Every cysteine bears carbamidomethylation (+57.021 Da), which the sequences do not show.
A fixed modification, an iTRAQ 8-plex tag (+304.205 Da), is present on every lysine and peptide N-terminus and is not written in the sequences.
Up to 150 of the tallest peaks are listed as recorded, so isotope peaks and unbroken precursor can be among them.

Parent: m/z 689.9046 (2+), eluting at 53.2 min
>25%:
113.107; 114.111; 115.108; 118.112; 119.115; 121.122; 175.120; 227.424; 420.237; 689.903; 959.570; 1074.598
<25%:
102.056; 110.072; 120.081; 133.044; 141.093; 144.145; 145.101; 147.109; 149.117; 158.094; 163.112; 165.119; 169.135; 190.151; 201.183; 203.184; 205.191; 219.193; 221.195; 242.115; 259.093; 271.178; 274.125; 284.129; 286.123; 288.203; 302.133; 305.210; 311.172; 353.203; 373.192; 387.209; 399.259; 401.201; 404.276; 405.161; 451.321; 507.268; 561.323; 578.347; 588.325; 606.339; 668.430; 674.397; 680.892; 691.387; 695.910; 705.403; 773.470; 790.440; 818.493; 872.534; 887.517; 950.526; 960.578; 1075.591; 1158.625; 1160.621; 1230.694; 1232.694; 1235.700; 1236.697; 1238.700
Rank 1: DSVVLCLLR 99%
Modified residues: only the fixed ones
Precursor mass error: -0.7 ppm
Explained intensity: 63%
Bond coverage: 7 of 8
Neutral mass: 1377.795 Da
Peaks accounted for:
mz,ion
113.107,reporter
114.111,reporter
115.108,reporter
118.112,reporter
119.115,reporter
121.122,reporter
133.044,imm C(cam)
158.094,y1-NH3+
175.120,y1+
271.178,y2-NH3+
288.203,y2+
305.210,cleaved tag
373.192,internal VLC
399.259,internal SVVL
420.237,b1+
507.268,b2+
561.323,y4+
578.347,a3+
588.325,b3-H2O+
606.339,b3+
674.397,y5+
680.892,precursor-H2O++
689.903,precursor++
705.403,b4+
773.470,y6+
818.493,b5+
872.534,y7+
959.570,y8+
960.578,y8+ 13C

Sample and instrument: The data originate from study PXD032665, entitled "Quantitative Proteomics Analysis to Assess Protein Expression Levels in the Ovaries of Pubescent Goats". This one is from Capra hircus. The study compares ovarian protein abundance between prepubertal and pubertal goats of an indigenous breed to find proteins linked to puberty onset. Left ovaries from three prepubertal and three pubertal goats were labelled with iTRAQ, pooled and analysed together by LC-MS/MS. Sample details: strain: Anhui white goat; material: ovary; itraq mix: prepubertal and pubertal ovaries. The digest was prepared with trypsin. Source instrument: Q Exactive HF.